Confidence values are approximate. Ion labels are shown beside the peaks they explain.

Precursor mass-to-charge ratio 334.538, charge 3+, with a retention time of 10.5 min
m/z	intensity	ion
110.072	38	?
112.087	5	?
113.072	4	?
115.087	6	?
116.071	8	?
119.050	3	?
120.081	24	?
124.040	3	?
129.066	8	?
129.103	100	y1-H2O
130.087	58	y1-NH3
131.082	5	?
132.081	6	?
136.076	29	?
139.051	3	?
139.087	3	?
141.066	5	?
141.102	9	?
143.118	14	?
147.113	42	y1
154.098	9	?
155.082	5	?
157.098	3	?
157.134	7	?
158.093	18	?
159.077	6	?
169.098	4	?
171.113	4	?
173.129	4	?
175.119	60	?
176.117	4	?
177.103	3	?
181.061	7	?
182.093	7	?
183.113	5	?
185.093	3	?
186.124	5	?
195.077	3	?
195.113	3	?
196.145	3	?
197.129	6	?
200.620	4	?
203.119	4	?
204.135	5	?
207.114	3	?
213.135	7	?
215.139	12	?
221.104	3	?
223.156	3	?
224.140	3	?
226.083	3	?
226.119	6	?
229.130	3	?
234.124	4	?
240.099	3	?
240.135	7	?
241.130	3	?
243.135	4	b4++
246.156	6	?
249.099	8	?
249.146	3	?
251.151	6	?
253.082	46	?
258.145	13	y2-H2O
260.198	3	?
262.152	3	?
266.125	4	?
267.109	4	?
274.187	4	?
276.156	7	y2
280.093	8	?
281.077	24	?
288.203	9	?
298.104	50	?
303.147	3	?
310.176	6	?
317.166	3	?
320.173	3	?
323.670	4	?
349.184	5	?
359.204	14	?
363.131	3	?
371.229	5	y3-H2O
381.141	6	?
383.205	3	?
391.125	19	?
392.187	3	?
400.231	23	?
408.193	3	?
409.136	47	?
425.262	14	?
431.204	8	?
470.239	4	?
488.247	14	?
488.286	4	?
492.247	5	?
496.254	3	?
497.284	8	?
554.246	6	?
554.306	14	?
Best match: KLQDKIEK
ID confidence: 75%
Alternative assignments: none of these (prob. 25%)

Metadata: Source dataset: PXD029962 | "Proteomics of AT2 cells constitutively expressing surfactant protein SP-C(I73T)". The sample is from Mus musculus. Sample details: strain: C57BL/6J; material: isolated lung alveolar type 2 cells; genotype: Sftpc I73T knock-in (I73T/CreERT). Peptides were generated by digestion with trypsin. MS instrument: Q Exactive HF | fragmentation: HCD.